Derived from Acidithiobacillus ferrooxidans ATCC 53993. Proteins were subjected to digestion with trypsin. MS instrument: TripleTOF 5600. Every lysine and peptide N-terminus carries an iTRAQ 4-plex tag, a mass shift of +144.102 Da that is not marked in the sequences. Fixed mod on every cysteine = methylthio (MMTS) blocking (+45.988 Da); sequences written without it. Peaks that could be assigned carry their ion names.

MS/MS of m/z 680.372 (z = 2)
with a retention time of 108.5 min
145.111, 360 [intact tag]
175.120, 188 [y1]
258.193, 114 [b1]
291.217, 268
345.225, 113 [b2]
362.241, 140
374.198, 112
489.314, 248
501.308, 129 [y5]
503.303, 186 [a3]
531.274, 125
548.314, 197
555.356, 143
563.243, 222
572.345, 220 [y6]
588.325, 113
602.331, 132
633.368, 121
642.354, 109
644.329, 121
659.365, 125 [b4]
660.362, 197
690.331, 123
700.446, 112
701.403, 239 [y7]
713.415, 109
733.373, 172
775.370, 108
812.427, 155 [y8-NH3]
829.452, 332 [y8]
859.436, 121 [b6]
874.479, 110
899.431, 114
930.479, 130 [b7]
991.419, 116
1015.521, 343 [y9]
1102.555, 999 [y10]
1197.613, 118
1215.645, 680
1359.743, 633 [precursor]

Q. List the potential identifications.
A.
1. ISWQEAAAALR [0.99]

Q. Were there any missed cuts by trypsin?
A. None present.

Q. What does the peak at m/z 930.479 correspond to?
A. The signal at m/z 930.479 is annotated b7: the first 7 residues (ISWQEAA), charge 1+.

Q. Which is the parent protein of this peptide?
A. Xanthine dehydrogenase family protein molybdopterin-binding subunit (DN052_03615, A0A2W1KS46), residues 591 to 601.

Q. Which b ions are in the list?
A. b1, b2, b4, b6 and b7.